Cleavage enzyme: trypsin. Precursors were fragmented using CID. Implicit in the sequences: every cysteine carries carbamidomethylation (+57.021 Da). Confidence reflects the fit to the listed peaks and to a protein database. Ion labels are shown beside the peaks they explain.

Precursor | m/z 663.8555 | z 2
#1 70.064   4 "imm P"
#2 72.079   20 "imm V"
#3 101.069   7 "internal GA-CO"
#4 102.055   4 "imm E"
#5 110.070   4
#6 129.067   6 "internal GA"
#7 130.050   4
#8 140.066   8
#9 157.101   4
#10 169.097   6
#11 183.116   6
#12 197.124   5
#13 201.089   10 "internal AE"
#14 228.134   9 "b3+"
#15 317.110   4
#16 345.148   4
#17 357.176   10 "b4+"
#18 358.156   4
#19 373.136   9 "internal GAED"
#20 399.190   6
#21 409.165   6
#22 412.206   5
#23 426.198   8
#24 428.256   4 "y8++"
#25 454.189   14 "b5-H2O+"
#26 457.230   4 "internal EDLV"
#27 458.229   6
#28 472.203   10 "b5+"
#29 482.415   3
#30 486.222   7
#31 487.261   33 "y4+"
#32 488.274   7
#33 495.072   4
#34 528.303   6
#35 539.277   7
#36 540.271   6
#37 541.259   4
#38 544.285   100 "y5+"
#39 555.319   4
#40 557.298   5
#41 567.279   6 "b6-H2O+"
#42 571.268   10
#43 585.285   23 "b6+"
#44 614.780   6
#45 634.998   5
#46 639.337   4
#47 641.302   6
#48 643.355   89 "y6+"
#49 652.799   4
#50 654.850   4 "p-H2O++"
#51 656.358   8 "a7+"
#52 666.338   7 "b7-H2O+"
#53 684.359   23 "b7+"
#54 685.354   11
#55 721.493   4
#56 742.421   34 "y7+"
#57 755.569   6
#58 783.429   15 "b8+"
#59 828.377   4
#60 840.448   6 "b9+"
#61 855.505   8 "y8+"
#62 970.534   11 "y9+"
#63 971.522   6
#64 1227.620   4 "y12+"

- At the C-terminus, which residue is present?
  R = arginine.

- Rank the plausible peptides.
  VGAEDLVVGPNTR
Certainty: confident, 99%
Other possibilities: n/a